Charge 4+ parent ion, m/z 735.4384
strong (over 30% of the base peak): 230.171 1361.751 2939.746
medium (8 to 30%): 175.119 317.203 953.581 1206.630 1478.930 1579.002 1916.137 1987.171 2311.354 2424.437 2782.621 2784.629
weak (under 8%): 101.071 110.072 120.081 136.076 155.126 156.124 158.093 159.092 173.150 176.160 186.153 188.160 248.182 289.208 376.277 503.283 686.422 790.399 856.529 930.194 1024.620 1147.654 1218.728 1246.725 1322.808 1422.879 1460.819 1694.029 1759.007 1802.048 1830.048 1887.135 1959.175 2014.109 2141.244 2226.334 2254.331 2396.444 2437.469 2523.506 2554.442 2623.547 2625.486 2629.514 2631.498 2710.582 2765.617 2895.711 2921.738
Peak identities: b8 (1361.75), whole tag (230.17), y1 (175.12), y9 (953.58), y12 (1478.93), b1 (317.20), y10 (1024.62), b6 (1147.65), b9 (1460.82), y6 (686.42), b5 (790.40), y1-NH3 (158.09), y19++ (1218.73), a1 (289.21), b2 (503.28), b7 (1246.73), y8 (856.53), imm(W) (159.09)
Best hit: [TMT6plex]-SWGTEK[TMT6plex]VDVPK[TMT6plex]APGLGLVLER, 99%
PTMs: a TMT 6/10/11-plex tag on the N-terminus, a TMT 6/10/11-plex tag on K6 and a TMT 6/10/11-plex tag on K11
Calculated monoisotopic mass: 2937.7260 Da
Precursor mass error: -0.5 ppm
Matched intensity: 35%
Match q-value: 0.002
Protein match: Pseudouridylate synthase 1 homolog (PUS1, Q9Y606)
Protein positions: 317-337
Protein's organism: Homo sapiens
Residues the ladder does not order: G3-E5, P10-K11, G14-L15, G16-E20

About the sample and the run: This one is from Homo sapiens. Conditions of this sample: strain: iPSC line with NKX2-1 GFP and SFTPC tdTomato reporters; material: iPSC-derived alveolar epithelial type 2 cells; genotype: doxycycline-inducible KRAS G12D in AAVS1; extract: whole proteome; tmt mix: doxycycline vs vehicle. Enzyme used for proteolysis: trypsin. Measurements were performed with Q Exactive HF-X as the instrument. Fragments with a clear isotope pattern were recalculated as singly charged ions.